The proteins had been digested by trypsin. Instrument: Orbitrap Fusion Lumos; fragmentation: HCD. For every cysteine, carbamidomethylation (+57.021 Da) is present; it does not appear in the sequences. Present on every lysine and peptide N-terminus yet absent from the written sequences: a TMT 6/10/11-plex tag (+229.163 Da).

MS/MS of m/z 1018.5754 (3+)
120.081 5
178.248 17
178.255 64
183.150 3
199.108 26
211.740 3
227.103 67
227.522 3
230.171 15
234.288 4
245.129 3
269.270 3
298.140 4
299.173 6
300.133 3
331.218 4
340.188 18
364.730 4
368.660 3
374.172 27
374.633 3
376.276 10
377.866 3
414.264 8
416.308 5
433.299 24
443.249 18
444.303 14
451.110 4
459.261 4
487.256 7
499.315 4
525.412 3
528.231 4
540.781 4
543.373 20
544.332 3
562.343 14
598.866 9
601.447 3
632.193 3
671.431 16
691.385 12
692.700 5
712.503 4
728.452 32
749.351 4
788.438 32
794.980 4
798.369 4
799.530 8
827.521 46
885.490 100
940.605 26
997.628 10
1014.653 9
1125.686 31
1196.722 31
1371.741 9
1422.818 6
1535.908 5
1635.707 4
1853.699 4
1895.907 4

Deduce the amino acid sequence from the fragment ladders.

The uncharged mass of the precursor at m/z 1018.5754 (3+) is 3052.704 Da.

y ladder, starting at 19.018 for water plus a proton, read from the C-terminus:
y1 376.276: +357.258 = K(+229.16)
y2 433.299: +57.023 = G
y3 562.343: +129.044 = E
y4 691.385: +129.042 = E
y5 788.438: +97.053 = P
y6 885.490: +97.052 = P
y ion 1371.741: +486.251 = a gap (residues unknown)
Delta (MH+ - last y): 1681.97 = a gap (residues unknown)

Stepping through the b ions from the N-terminus, beginning from a proton (1.007):
b1 331.218: +330.211 = T with the terminal +229.16
b2 444.303: +113.085 = L/I
b3 543.373: +99.070 = V
b4 671.431: +128.058 = Q
b5 728.452: +57.021 = G
b6 827.521: +99.069 = V
b7 940.605: +113.084 = L/I
b8 997.628: +57.023 = G
b9 1125.686: +128.058 = Q
b10 1196.722: +71.036 = A
b12 1422.818: +226.096 = tentatively E + P, order unknown
b13 1535.908: +113.090 = L/I

b 1535.908 plus y 1371.741 differs from the neutral mass plus two protons by 147.07 = F

The steps fix TLVQGVLGQA<gap 226.096>LF<gap 486.251>PPEEGK, where a mass stands for residues that they leave open. I and L are not distinguished.

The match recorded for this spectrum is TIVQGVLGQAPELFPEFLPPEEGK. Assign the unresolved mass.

Gap 226.096 -> PE (226.095)
Gap 486.251 -> PEFL (486.248)
Whole peptide: calculated 3052.689 Da, measured 3052.704.

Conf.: 99%
Peak identities: 885.490 y6 | 227.103 int. PE | 827.521 b6 | 728.452 b5 | 788.438 y5 | 1196.722 b10 | 1125.686 b9 | 374.172 int. FPE | 199.108 int. PE-CO | 940.605 b7 | 433.299 y2 | 543.373 b3 | 340.188 int. PEL | 443.249 y6^2 | 671.431 b4 | 230.171 tag ion | 444.303 b2 | 562.343 y3 | 691.385 y4 | 997.628 b8 | 376.276 y1 | 1371.741 y10 | 799.530 a6 | 487.256 int. PELF | 1422.818 b12 | 299.173 int. LGQ | 1535.908 b13 | 416.308 a2 | 120.081 Imm-F | 331.218 b1 | 298.140 int. APE | 544.332 y3-H2O | 245.129 int. FP